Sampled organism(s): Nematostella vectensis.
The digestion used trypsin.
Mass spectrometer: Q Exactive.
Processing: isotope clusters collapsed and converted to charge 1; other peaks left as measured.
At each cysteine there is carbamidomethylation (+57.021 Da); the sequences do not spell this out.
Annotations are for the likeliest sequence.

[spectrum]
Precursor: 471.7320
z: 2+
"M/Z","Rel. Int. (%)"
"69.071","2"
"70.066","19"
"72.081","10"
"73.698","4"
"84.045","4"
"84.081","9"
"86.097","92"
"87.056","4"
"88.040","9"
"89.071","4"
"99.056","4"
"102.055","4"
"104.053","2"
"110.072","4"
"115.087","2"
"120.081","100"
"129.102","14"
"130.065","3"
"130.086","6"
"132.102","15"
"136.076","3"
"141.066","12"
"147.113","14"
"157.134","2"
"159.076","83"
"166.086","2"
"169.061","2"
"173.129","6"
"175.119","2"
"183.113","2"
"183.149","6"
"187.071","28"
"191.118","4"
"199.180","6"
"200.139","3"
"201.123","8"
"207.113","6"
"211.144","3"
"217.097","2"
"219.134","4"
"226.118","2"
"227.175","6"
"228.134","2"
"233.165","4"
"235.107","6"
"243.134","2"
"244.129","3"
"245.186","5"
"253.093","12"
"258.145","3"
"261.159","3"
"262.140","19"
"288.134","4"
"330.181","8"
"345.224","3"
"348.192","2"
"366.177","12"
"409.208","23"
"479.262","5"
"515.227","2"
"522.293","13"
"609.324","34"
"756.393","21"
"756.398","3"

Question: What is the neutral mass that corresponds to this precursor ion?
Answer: (m/z − 1.00728) × 2 = 941.449 Da.

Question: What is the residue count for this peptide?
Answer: Peptide length = 8 residues.

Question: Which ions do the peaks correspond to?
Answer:
147.113,y1
262.140,y2
409.208,y3
522.293,y4
609.324,y5
756.393,y6
187.071,b2
129.102,y1-H2O
130.086,y1-NH3
244.129,y2-H2O
169.061,b2-H2O
88.040,a1
159.076,a2
173.129,internal SL-CO
183.113,internal SL-H2O
201.123,internal SL
207.113,internal FS-CO
217.097,internal FS-H2O
233.165,internal LF-CO
235.107,internal FS
261.159,internal LF
330.181,internal FSL-H2O
348.192,internal FSL
84.081,K-NH3 immonium
86.097,L/I immonium
120.081,F immonium

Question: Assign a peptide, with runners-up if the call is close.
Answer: DAFSLFDK
Confidence in the match: 99%